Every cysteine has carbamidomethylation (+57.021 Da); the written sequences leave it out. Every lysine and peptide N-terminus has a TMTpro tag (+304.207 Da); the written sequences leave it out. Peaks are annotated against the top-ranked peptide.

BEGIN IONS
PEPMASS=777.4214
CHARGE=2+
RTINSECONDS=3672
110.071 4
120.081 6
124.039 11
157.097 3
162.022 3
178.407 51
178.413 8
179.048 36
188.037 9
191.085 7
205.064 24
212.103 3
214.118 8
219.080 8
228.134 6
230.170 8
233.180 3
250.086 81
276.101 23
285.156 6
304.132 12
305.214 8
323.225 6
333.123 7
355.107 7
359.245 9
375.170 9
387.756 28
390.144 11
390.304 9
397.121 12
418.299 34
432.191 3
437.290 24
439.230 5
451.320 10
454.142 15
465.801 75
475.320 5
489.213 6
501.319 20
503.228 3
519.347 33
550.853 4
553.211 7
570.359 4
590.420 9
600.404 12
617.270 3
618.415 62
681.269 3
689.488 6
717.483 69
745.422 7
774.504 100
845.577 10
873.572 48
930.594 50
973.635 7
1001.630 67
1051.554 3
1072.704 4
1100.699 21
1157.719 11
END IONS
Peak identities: 157.097 -> internal VG, 179.048 -> y1, 191.085 -> internal M[Oxidation]A-CO, 205.064 -> internal GM[Oxidation], 214.118 -> internal GVG, 219.080 -> internal M[Oxidation]A, 228.134 -> internal VGA, 250.086 -> y2, 276.101 -> internal GM[Oxidation]A, 285.156 -> internal GVGA, 304.132 -> internal VGM[Oxidation], 305.214 -> tag ion, 333.123 -> y3-CH4SO, 375.170 -> internal AVGM[Oxidation], 390.144 -> y4-CH4SO, 390.304 -> a1, 397.121 -> y3, 418.299 -> b1, 454.142 -> y4, 489.213 -> y5-CH4SO, 519.347 -> b2, 553.211 -> y5, 590.420 -> a3, 600.404 -> b3-H2O, 617.270 -> y7-CH4SO, 618.415 -> b3, 681.269 -> y7, 689.488 -> a4, 717.483 -> b4, 745.422 -> precursor-CH4SO(2+), 774.504 -> b5, 845.577 -> a6, 873.572 -> b6, 930.594 -> b7, 973.635 -> a8, 1001.630 -> b8, 1072.704 -> a9, 1100.699 -> b9, 1157.719 -> b10
ID: ITVVGVGAVGM[Oxidation]AC (prob. 99%)
PTMs: oxidation on M11; Precursor mass error: +0.3 ppm; Matched intensity: 73%; Cleavages seen: 12 of 12; Species: Homo sapiens; Precursor neutral mass: 1552.828 Da; Specificity: one end was not made by the enzyme; Order taken from the database: none

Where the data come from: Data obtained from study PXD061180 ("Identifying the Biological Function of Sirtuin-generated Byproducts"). Sample: Homo sapiens. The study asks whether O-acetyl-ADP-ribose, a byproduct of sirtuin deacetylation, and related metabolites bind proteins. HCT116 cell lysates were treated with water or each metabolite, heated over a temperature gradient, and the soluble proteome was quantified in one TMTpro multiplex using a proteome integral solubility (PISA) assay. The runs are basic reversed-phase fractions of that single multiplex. The sample: strain: HCT116; material: cell lysate; extract: soluble fraction after 48-58 °C heat gradient; multiplexed treatments: water control, O-acetyl-ADP-ribose, ADP-ribose, nicotinamide, NAD, AMP (1 mM each). The digest was prepared with trypsin. Fragmentation: HCD; instrument: Orbitrap Fusion Lumos.